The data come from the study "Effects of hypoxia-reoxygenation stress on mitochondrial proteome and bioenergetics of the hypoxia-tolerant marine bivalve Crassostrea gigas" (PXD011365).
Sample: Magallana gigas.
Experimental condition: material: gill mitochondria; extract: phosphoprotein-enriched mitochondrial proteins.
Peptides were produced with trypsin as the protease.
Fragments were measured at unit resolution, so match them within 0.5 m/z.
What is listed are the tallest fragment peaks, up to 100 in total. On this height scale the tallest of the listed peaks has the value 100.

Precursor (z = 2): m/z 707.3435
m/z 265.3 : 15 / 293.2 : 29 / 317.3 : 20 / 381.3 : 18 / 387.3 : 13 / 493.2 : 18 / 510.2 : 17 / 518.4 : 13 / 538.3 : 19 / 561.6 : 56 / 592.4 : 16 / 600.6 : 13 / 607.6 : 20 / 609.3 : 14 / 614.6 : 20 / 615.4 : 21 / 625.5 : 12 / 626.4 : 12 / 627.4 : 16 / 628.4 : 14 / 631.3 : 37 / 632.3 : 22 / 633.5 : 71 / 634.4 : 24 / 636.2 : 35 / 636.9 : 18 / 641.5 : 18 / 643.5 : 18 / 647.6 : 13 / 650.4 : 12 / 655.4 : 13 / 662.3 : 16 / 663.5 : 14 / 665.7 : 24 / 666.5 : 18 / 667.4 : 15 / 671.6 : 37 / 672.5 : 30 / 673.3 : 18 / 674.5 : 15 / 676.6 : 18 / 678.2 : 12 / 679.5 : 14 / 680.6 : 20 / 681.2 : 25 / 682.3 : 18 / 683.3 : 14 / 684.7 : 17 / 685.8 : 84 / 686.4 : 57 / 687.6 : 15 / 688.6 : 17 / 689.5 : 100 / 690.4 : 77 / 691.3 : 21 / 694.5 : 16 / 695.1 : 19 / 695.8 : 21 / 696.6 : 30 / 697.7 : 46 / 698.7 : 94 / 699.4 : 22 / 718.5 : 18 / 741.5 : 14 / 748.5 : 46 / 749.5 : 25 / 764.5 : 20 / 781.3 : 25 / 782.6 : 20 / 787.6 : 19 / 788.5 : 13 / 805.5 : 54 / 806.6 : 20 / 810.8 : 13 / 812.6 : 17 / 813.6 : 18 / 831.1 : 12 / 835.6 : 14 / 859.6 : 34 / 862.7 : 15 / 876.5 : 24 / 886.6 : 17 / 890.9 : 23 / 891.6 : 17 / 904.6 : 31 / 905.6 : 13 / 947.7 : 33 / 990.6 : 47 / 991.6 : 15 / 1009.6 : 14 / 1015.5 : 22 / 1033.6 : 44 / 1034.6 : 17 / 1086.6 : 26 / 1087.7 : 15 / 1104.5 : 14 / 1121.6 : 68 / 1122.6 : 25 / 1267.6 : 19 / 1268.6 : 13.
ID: YEMNQDPYLLK
Probability correct: 90%
Other contenders: none
Mods: none
Chemical formula: C64H96N14O20S
Calculated mass: 1412.6646 Da
Backbone bonds with an ion: 6 of 10
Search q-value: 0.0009
Neutral mass: 1412.672 Da
Stretches of unproven order: Y1-E2, P7-L10
Assigned peaks: 633.5 (y5) | 317.3 (y5 2+) | 748.5 (y6 +D) | 876.5 (y7 +Q) | 990.6 (y8 +N) | 1121.6 (y9 +M) | 561.6 (y9 2+) | 293.2 (b2 +YE) | 538.3 (b4 +MN) | 781.3 (b6 +QD) | 1267.6 (b10) | 518.4 (y4-H2O) | 698.7 (p-H2O 2+) | 634.4 (y5 isotope) | 749.5 (y6 isotope) | 991.6 (y8 isotope) | 1122.6 (y9 isotope) | 1268.6 (b10 isotope)